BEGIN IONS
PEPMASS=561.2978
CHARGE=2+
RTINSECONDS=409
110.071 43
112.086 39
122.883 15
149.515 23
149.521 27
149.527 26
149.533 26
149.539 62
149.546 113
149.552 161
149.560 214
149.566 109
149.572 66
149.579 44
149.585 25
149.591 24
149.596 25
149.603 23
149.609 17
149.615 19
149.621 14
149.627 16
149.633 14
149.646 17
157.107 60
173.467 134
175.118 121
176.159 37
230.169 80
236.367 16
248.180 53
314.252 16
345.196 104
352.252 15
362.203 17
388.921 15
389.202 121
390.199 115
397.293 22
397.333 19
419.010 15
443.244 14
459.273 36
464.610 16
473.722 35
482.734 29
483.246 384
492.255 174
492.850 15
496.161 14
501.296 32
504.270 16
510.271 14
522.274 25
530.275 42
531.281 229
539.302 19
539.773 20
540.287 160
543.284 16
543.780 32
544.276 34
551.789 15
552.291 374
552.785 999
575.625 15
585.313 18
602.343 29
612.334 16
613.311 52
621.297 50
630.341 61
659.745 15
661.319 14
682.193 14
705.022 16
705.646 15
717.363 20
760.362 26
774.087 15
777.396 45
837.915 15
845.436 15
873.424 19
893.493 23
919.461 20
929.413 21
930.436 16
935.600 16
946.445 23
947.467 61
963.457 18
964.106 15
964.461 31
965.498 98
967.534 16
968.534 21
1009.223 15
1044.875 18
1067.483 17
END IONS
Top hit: [TMT6plex]-DREPYGR (65%)
Measured neutral mass: 1120.581 Da
Annotated peaks: 175.118: y1, 492.255: y4, 621.297: y5, 777.396: y6, 389.202: y6²⁺, 345.196: b1, 501.296: b2, 630.341: b3, 947.467: b6, 157.107: y1-H2O, 612.334: b3-H2O, 613.311: b3-NH3, 873.424: b5-NH3, 602.343: a3, 552.291: precursor-H2O²⁺, 552.785: precursor-NH3²⁺, 112.086: immonium R-NH3, 230.169: whole tag

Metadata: This one is from Thermochaetoides thermophila. Recorded for this sample: strain: CGMCC 3.17990; material: mycelium; medium: CCM medium; time: 3 days growth; temperature: 30, 50 and 55 °C mixed in one TMT set; fraction: 5. Digest: trypsin. How were the spectra acquired? On Q Exactive Plus, using HCD.